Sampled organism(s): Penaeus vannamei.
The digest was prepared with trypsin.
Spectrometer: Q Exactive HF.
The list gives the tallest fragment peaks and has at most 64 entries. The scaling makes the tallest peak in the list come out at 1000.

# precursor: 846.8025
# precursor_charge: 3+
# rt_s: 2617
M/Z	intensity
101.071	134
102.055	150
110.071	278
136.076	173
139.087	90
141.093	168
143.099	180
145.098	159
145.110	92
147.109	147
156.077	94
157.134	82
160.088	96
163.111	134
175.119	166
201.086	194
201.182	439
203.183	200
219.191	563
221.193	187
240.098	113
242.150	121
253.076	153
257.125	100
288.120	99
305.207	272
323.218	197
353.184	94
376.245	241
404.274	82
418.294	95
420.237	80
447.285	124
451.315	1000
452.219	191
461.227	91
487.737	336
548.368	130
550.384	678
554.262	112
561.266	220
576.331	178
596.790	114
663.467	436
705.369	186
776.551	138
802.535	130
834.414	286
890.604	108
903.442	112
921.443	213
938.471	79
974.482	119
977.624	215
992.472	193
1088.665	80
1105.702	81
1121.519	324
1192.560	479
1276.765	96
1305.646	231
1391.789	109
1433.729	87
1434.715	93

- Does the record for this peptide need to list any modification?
  Yes: an iTRAQ 8-plex tag on the N-terminus and an iTRAQ 8-plex tag on K18.

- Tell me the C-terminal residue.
  Lysine (K)

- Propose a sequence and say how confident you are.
  (itraq8)-AAEEESAEALQQSNLLVK(itraq8)
ID confidence: confident, 99%

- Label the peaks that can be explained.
  imm. Q at 101.07, imm. E at 102.06, int AE at 201.09, int LQ at 242.15, int QQ at 257.13, int ESA at 288.12, b1 at 376.25, b2 at 447.29, y1 at 451.32, y2 at 550.38, b3 at 576.33, y3 at 663.47, b4 at 705.37, y4 at 776.55, b5 at 834.41, y5 at 890.60, b6-H2O at 903.44, b6 at 921.44, b7-H2O at 974.48, y6 at 977.62, b7 at 992.47, y7-NH3 at 1088.67, y7 at 1105.70, b8 at 1121.52, b9 at 1192.56, b10 at 1305.65

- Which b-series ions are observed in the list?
  b1, b2, b3, b4, b5, b6, b7, b8, b9 and b10.

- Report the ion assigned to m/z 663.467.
  The signal at m/z 663.467 corresponds to y3, namely the last 3 residues (LVK), charge 1+.